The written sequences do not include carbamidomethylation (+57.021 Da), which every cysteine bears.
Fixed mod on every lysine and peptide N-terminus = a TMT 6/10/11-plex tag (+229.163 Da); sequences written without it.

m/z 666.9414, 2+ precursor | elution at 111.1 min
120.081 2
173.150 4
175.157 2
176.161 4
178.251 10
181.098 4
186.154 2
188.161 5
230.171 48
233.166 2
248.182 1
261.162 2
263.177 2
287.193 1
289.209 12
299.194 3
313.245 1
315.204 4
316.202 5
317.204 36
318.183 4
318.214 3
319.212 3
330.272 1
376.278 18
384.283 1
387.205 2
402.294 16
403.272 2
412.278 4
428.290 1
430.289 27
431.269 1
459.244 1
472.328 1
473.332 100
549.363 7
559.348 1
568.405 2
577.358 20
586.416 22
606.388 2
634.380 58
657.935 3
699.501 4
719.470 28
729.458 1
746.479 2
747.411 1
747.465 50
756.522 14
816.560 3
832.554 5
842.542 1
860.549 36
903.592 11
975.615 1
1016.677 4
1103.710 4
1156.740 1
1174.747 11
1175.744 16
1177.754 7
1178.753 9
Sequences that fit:
#1 SLFGILPK [99%]
Modifications: only the fixed ones | Molecular formula: C59[13C]8H111N11[15N]2O14 | Bonds covered: 7 of 7 | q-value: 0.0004 | Source protein: Antitoxin (Dhaf_0122, B8FZA8) | Measured neutral mass: 1331.868 Da
Annotated peaks:
120.081 → F immonium
230.171 → whole tag
233.166 → internal-LF-CO
261.162 → internal-LF
289.209 → a1
317.204 → b1
318.183 → internal-LFG
376.278 → y1
402.294 → a2
412.278 → b2-H2O
430.289 → b2
431.269 → internal-LFGI
473.332 → y2
549.363 → a3
559.348 → b3-H2O
568.405 → y3-H2O
577.358 → b3
586.416 → y3
606.388 → a4
634.380 → b4
657.935 → precursor-H2O²⁺
699.501 → y4
719.470 → a5
729.458 → b5-H2O
747.465 → b5
756.522 → y5
832.554 → a6
842.542 → b6-H2O
860.549 → b6
903.592 → y6
1016.677 → y7

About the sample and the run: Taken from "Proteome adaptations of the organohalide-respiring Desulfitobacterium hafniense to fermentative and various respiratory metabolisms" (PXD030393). The specimen is from Desulfitobacterium hafniense DCB-2. Digestion enzyme: trypsin. Instrument: Orbitrap Fusion Lumos, HCD.